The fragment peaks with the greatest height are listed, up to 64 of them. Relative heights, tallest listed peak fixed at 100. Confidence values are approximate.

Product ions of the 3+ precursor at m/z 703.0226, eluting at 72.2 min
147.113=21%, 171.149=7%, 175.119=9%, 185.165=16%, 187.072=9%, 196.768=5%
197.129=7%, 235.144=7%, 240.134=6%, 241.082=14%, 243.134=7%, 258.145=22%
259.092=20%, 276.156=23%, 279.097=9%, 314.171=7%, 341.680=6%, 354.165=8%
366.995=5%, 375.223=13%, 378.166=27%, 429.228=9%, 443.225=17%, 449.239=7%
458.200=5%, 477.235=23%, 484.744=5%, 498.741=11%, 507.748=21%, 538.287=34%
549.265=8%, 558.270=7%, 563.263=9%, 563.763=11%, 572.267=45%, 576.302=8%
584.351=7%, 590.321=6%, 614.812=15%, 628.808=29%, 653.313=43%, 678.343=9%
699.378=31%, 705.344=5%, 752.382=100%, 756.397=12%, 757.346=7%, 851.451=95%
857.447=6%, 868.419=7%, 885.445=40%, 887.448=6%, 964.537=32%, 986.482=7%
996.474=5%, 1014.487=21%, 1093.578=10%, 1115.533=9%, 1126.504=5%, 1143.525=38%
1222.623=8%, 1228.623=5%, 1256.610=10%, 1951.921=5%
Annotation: 147.11 y1 +K | 276.16 y2 +E | 375.22 y3 +V | 538.29 y4 +Y | 653.31 y5 +D | 752.38 y6 +V | 851.45 y7 +V | 964.54 y8 +L | 1093.58 y9 +E | 1222.62 y10 +E | 584.35 b5 | 699.38 b6 +D | 756.40 b7 +G | 885.45 b8 +E | 443.23 b8++ | 1014.49 b9 +E | 507.75 b9++ | 1143.53 b10 +E | 572.27 b10++ | 1256.61 b11 +L | 628.81 b11++ | 678.34 b12++ +V | 258.15 y2-H2O | 341.68 b6-NH3++ | 868.42 b8-NH3 | 996.47 b9-H2O | 498.74 b9-H2O++ | 1126.50 b10-NH3 | 563.26 b10-H2O++ | 857.45 a8 | 1115.53 a10 | 1228.62 a11 | 187.07 GE internal | 241.08 EE-H2O internal | 243.13 EL internal | 259.09 EE internal | 279.10 DY internal | 314.17 VVD internal | 378.17 VDY internal | 458.20 RGED internal | 477.24 VVDY internal | 563.76 b10-H2O++ M+1
ID: KLRGEDGEEELVVDYVEK [99%]
PTMs: none | Molecular formula: C91H147N23O34 | Theoretical neutral mass: 2106.0481 Da | Precursor mass error: -1.0 ppm | Backbone bonds with an ion: 13 of 17 | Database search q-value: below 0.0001 | Taxon: Dicentrarchus labrax | Precursor neutral mass: 2106.046 Da | Stretches of unproven order: K1-E5

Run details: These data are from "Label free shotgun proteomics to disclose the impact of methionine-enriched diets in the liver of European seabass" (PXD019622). Derived from Dicentrarchus labrax. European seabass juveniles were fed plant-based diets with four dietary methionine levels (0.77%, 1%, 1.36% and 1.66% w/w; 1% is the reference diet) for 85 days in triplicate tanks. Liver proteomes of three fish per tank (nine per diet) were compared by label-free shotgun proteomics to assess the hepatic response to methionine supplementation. Experimental condition: material: liver; time: 85 days of feeding. Peptides were generated by digestion with trypsin. Run on Q Exactive.